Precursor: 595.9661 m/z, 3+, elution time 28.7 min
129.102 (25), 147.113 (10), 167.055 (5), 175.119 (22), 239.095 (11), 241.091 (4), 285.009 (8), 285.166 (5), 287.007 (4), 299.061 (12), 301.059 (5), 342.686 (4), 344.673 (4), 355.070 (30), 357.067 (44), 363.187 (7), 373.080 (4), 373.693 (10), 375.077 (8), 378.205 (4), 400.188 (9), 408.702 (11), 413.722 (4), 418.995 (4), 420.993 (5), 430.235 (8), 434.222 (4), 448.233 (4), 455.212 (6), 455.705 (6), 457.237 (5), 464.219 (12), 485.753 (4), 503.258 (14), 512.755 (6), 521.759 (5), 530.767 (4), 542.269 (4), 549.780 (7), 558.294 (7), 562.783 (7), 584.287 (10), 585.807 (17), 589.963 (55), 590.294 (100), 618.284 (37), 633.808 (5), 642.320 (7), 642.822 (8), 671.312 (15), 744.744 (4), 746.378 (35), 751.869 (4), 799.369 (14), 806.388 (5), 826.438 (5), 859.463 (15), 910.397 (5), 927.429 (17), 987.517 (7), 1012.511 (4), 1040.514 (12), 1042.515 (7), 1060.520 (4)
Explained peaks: 175.119 [y1+] | 285.166 [b2+] | 373.693 [y6++] | 400.188 [b6++] | 430.235 [y7++] | 455.212 [b7-H2O++] | 455.705 [b7-NH3++] | 464.219 [b7++] | 485.753 [y8-NH3++] | 503.258 [y4+] | 542.269 [b4+] | 549.780 [y9-NH3++] | 558.294 [y9++] | 589.963 [p-H2O+++] | 590.294 [p-NH3+++] | 618.284 [y5+] | 633.808 [b10-NH3++] | 642.320 [b10++] | 642.822 [b10++ isotope] | 671.312 [b5+] | 746.378 [y6+] | 799.369 [b6+] | 806.388 [b13++] | 859.463 [y7+] | 910.397 [b7-NH3+] | 927.429 [b7+] | 987.517 [y8+] | 1012.511 [a8+] | 1040.514 [b8+]
Peptide call: QREQEQQLKDQAER
Certainty: firm
Modified residues: none
Mass error: -0.0 ppm
Share of listed intensity explained: 60%
From protein: Golgin-245 (Golgin245, Q9W1R3)
Order not shown by the fragments: Q1-R2, E3-Q4, Q11-E13

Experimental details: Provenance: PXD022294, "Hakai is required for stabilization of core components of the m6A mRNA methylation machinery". The sample was obtained from Drosophila melanogaster. The protease used was trypsin. Recorded with HCD fragmentation (instrument: Q Exactive Plus).